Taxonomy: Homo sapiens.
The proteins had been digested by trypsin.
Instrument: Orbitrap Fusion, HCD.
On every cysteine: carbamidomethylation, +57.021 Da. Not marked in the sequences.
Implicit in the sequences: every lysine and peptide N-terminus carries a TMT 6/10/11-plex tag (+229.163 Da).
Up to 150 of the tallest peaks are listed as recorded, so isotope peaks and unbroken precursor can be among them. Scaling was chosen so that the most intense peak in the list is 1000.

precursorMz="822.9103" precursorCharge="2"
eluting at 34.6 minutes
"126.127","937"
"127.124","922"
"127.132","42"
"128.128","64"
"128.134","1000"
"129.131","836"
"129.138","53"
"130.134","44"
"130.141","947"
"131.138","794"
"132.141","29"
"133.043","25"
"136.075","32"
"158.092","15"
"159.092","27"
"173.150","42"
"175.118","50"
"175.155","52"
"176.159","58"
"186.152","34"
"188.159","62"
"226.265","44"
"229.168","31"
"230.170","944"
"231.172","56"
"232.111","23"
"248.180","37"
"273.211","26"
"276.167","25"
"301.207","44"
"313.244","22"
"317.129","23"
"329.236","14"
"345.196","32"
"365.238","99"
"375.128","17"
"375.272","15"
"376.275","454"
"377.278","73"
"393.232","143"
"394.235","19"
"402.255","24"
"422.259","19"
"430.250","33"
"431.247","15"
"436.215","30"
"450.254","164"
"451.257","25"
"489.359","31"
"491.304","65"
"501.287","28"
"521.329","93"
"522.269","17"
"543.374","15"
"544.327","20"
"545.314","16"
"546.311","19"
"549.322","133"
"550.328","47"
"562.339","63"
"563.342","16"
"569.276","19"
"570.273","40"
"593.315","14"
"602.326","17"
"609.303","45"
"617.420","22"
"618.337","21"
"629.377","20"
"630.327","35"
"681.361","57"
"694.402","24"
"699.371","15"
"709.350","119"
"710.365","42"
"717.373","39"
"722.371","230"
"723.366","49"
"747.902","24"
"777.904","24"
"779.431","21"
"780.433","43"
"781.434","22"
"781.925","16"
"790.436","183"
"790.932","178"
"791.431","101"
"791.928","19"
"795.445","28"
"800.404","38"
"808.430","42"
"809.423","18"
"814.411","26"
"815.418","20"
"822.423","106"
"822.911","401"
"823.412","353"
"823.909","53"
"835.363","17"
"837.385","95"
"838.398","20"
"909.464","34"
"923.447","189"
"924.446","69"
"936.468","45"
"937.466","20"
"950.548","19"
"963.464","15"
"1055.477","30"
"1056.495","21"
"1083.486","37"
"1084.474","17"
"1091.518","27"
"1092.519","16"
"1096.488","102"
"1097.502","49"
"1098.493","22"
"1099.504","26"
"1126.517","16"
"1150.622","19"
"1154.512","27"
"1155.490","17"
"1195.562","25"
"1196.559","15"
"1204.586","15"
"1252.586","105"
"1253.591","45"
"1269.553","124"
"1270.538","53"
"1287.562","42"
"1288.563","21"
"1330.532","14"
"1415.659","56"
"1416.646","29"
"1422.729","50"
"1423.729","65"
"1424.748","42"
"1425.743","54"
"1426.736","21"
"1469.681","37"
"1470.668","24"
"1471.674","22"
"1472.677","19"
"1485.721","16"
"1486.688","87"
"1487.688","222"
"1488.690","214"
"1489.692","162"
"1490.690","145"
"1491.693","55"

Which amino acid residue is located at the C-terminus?
The residue is lysine (K).

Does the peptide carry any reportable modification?
Negative.

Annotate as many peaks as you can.
376.275 (y1); 491.304 (y2); 562.339 (y3); 722.371 (y4); 837.385 (y5); 936.468 (y6); 1096.488 (y7); 1195.562 (y8); 1252.586 (y9); 393.232 (b1); 450.254 (b2); 549.322 (b3); 709.350 (b4); 808.430 (b5); 923.447 (b6); 1083.486 (b7); 1154.512 (b8); 1269.553 (b9); 544.327 (y3-H2O); 545.314 (y3-NH3); 365.238 (a1); 422.259 (a2); 521.329 (a3); 681.361 (a4); 1055.477 (a7); 1126.517 (a8); 822.911 (precursor 2+); 317.129 (int GVC); 133.043 (immonium C(cam)); 136.075 (immonium Y); 230.170 (intact tag); 126.127 (reporter); 127.124 (reporter); 127.132 (reporter); 128.128 (reporter); 128.134 (reporter); 129.131 (reporter); 129.138 (reporter); 130.134 (reporter); 130.141 (reporter); 131.138 (reporter); 132.141 (reporter isotope); 231.172 (intact tag isotope); 377.278 (y1 isotope); 394.235 (b1 isotope); 451.257 (b2 isotope); 550.328 (b3 isotope); 563.342 (y3 isotope); 823.412 (precursor 2+ isotope); 823.909 (precursor 2+ 2nd isotope); 924.446 (b6 isotope); 937.466 (y6 isotope); 1196.559 (y8 isotope); 1253.591 (y9 isotope)

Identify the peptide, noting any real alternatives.
* YGVCVDCADK (0.99)

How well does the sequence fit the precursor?
Theoretical m/z = 822.9099, thus error = +0.4 ppm.

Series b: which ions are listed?
b1, b2, b3, b4, b5, b6, b7, b8 and b9.